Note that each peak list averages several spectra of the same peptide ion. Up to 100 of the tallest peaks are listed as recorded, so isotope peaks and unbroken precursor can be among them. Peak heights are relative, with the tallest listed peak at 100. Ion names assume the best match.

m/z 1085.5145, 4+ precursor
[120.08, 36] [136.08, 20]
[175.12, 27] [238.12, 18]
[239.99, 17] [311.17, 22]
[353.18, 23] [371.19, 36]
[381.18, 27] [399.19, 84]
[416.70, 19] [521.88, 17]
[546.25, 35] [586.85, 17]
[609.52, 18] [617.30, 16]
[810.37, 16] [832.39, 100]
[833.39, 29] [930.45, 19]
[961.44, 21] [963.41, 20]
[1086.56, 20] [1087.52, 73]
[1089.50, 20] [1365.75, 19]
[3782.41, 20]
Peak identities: 175.12 [y1 +R] | 832.39 [y8] | 416.70 [y8^2] | 961.44 [y9 +E] | 1089.50 [y10 +Q] | 399.19 [b4] | 546.25 [b5 +F] | 617.30 [b6 +A] | 381.18 [b4-H2O] | 810.37 [b8-H2O] | 371.19 [a4] | 311.17 [internal-PNV] | 120.08 [Imm-F] | 136.08 [Imm-Y] | 833.39 [y8 M+1]
Possible peptides:
1. Q[Gln->pyro-Glu]TSVFAPNVLILDQNMTPSAFFPSSYFTYQEPGVMSADR 60%

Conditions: In terms of species, the sample is from Escherichia coli. Fragmentation type: HCD.